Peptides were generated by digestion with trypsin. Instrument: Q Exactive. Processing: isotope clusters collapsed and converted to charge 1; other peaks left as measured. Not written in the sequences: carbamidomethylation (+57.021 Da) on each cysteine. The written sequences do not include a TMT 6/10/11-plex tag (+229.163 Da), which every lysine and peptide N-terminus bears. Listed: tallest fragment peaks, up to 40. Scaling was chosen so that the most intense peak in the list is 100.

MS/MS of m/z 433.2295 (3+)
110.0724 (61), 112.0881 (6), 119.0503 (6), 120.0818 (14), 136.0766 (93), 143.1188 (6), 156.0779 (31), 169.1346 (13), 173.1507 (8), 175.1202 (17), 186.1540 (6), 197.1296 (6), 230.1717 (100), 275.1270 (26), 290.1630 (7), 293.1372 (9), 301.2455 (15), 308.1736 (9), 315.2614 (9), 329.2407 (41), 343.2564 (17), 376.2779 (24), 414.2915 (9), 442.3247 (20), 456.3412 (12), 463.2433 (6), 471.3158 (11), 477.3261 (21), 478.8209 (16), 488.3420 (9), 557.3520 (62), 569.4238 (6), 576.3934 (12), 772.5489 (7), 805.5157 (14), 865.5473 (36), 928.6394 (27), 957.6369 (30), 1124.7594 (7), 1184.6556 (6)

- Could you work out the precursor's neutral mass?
  1296.667 Da, found by subtracting 1.00728 from the m/z and multiplying the difference by 3.

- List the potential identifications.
  * VIDYDGLHH, probability 99%

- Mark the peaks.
  156.0779	y1
293.1372	y2
463.2433	y4
329.2407	b1
442.3247	b2
557.3520	b3
275.1270	y2-H2O
301.2455	a1
308.1736	internal-GLH
110.0724	immonium H
136.0766	immonium Y
230.1717	tag ion

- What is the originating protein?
  GFA family protein (H16_A3550, Q0K5W2), residues 108 to 116.

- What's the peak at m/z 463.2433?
  m/z 463.2433 represents y4, namely the last 4 residues (GLHH), charge 1+.